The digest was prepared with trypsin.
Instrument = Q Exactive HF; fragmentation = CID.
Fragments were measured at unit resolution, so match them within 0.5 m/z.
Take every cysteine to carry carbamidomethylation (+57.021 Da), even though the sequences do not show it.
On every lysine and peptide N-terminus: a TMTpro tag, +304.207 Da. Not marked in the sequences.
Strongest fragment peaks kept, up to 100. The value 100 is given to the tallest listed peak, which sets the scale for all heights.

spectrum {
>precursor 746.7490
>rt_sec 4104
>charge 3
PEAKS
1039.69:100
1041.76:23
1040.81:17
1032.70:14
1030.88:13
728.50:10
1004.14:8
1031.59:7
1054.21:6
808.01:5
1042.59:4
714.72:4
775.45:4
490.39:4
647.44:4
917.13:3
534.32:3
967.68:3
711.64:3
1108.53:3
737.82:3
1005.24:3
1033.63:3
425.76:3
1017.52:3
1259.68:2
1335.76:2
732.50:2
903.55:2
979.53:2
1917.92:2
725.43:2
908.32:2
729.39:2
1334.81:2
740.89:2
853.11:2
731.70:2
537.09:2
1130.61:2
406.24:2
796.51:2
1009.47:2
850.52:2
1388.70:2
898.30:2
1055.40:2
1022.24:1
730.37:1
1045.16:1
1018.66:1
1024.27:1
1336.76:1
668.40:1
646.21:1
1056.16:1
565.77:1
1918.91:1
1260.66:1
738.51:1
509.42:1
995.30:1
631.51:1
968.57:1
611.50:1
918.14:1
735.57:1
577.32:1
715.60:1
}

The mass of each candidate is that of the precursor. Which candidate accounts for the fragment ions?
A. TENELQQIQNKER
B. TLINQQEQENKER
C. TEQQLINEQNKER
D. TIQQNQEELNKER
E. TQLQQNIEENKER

Chosen: E (TQLQQNIEENKER).

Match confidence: firm, 99%
Fragment assignments: b_12^2+ at 1032.70; b_4 at 775.45; y_5^2+ at 490.39; b_3 at 647.44; y_12^2+ at 917.13; b_2 at 534.32; y_6 at 1108.53; y_4^2+ at 425.76; b_6 at 1017.52; b_8 at 1259.68; y_8 at 1335.76; y_9^2+ at 732.50; b_7 at 1130.61; b_9 at 1388.70; b_6 iso1 at 1018.66; y_8 iso1 at 1336.76; b_8 iso1 at 1260.66